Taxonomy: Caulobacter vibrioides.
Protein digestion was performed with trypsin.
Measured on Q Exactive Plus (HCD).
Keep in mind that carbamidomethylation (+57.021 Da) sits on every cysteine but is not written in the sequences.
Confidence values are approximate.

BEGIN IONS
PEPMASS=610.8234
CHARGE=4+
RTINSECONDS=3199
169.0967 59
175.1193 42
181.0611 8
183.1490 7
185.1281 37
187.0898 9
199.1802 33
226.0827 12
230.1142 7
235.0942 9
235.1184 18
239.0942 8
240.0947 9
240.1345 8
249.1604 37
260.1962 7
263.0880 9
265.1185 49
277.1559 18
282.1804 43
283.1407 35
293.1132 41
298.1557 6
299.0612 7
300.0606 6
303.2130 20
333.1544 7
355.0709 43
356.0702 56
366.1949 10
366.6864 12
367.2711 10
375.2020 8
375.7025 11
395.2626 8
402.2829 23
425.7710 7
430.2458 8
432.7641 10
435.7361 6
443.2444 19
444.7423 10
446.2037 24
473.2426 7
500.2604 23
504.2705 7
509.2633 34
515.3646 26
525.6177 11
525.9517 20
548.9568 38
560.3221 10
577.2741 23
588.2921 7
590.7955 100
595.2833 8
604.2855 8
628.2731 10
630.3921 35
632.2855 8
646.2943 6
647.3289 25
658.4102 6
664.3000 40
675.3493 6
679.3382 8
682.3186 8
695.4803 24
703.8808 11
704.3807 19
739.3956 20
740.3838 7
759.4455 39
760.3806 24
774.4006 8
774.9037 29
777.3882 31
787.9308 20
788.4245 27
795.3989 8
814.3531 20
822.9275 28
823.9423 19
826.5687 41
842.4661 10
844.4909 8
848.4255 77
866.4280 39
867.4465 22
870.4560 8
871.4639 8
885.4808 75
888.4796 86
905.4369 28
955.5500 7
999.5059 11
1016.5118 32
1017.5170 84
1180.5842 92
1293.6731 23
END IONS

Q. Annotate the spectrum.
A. y1 +R = 175.1193; y2 +K = 303.2130; y3 +V = 402.2829; y4 +L = 515.3646; y5 +D = 630.3921; y6 +E = 759.4455; y7 +E = 888.4796; y7^2+ = 444.7423; y8 +E = 1017.5170; y8^2+ = 509.2633; y9 +Y = 1180.5842; y9^2+ = 590.7955; y10 +I = 1293.6731; y10^2+ = 647.3289; y11^2+ +L = 703.8808; y12^2+ +A = 739.3956; y13^2+ +P = 787.9308; y13^3+ = 525.6177; b5 = 595.2833; b6 +S = 682.3186; b7 +I = 795.3989; b8 +A = 866.4280; y7-H2O = 870.4560; y7-H2O^2+ = 435.7361; y8-H2O = 999.5059; y8-H2O^2+ = 500.2604; b2-H2O = 226.0827; b5-H2O = 577.2741; b6-H2O = 664.3000; b7-H2O = 777.3882; b8-H2O = 848.4255; b9-H2O^2+ = 473.2426; b10-H2O = 1016.5118; internal AP = 169.0967; internal APA = 240.1345; internal IY-CO = 249.1604; internal YE-CO = 265.1185; internal IY = 277.1559; internal YE = 293.1132; internal PALI = 395.2626; y13^3+ iso1 = 525.9517; y11^2+ iso1 = 704.3807; y7-H2O iso1 = 871.4639

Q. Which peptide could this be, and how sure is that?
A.
  ENTLHSIAPALIYEEEDLVKR	0.99
Probable second peptide in the scan: LAPGQYWKPLDGGWIK, charge 3, m/z 610.33; its peaks: b2 = 185.1281; y2 = 260.1962; b3 = 282.1804; y5 = 560.3221; y6 = 675.3493; y7 = 788.4245; y8 = 885.4808